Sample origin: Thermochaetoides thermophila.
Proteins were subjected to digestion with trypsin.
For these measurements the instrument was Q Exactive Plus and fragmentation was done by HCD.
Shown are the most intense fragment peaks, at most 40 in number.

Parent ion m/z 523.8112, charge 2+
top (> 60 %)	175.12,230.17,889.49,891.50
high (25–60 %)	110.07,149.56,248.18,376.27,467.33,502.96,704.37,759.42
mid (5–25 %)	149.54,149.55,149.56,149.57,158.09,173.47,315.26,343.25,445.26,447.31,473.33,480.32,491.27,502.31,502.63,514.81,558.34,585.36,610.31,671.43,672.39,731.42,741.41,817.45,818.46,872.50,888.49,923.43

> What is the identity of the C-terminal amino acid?
Arginine, written R.

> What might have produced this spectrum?
(tmt)-LGQGSSLR - 99%

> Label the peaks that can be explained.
{"158.09": "y1-NH3", "175.12": "y1", "230.17": "tag ion", "315.26": "a1", "343.25": "b1", "514.81": "prec-H2O^2", "585.36": "b4", "672.39": "b5", "704.37": "y7", "731.42": "a6", "741.41": "b6-H2O", "759.42": "b6", "872.50": "b7"}

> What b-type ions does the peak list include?
b1, b4, b5, b6 and b7.

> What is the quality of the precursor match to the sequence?
The calculated m/z is 523.8114, so the error is -0.4 ppm.

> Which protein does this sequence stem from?
Ubiquitin carboxyl-terminal hydrolase-like protein (CTHT_0026420, G0S6J3, Chaetomium thermophilum), residues 2610 to 2617.

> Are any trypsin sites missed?
None.